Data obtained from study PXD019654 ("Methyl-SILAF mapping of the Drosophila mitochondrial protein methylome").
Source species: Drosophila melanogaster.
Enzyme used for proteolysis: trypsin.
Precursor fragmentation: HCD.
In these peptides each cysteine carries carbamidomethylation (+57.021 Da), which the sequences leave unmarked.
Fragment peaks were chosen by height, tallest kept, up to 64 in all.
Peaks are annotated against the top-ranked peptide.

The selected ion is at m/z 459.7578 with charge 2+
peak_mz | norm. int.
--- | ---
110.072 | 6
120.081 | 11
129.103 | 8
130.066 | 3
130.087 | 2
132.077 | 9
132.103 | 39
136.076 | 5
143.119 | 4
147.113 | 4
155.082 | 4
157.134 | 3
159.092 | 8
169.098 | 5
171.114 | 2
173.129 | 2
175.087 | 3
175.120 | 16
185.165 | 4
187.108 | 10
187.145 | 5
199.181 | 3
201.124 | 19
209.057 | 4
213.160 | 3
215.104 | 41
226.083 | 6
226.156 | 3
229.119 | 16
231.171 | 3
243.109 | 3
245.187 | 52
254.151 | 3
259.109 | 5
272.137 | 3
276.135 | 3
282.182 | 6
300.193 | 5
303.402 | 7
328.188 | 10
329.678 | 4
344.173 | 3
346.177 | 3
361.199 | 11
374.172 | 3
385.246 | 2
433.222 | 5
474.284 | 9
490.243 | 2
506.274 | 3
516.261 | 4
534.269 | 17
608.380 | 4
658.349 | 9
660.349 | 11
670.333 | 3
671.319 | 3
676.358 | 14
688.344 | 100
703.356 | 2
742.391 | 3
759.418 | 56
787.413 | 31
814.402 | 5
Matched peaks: {"120.081": "F immonium", "132.103": "y1", "213.160": "y2-H2O", "231.171": "y2", "254.151": "PGV internal", "385.246": "y4", "433.222": "b3", "506.274": "a4", "516.261": "b4-H2O", "534.269": "b4", "660.349": "a6", "670.333": "b6-H2O", "671.319": "b6-NH3", "688.344": "b6", "759.418": "a7", "787.413": "b7"}
Peptide call: RFETPGVL
Conf.: strong, 90%
Mods: none; Molecular formula: C42H67N11O12; Calculated monoisotopic mass: 917.4971 Da; Mass error: +4.3 ppm; Cleavages seen: 4 of 7; Protein's organism: Drosophila melanogaster; Termini: one end was not made by the enzyme